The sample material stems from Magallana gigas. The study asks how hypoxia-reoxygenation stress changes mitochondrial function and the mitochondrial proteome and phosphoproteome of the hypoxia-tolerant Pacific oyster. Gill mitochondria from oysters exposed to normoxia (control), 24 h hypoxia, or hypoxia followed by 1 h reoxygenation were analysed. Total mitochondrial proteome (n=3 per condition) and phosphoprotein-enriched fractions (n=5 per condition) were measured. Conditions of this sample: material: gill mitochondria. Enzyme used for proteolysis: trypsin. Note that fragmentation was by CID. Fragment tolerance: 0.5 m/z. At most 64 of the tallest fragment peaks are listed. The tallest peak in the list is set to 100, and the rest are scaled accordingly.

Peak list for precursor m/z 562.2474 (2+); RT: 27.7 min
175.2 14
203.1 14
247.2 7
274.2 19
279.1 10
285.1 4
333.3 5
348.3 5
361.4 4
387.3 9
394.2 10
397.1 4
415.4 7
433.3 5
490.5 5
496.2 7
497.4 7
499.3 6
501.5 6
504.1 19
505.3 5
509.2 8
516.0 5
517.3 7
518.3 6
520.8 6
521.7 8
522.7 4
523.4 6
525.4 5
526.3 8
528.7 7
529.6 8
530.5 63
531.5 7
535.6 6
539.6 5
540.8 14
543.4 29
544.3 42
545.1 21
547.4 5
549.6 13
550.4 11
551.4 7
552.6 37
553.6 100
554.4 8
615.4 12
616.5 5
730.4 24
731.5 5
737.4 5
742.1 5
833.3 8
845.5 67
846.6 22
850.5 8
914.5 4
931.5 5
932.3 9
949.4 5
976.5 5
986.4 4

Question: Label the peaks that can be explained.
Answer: 175.2 = y1; 274.2 = y2; 279.1 = b2; 387.3 = y3; 394.2 = b3; 501.5 = y4; 509.2 = b4; 553.6 = prec-18^2; 615.4 = y5; 616.5 = y5 isotope; 730.4 = y6; 731.5 = y6 isotope; 737.4 = b6; 833.3 = b7-17; 845.5 = y7; 846.6 = y7 isotope; 850.5 = b7; 932.3 = b8-17; 949.4 = b8; 976.5 = y8

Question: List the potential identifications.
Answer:
* M[Oxidation]MDDNNLVR: probable, 90%
* MM[Oxidation]DDNNLVR: outside chance, 10%
Too few site-determining ions to place the modification firmly.

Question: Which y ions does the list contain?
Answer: y1, y2, y3, y4, y5, y6, y7 and y8.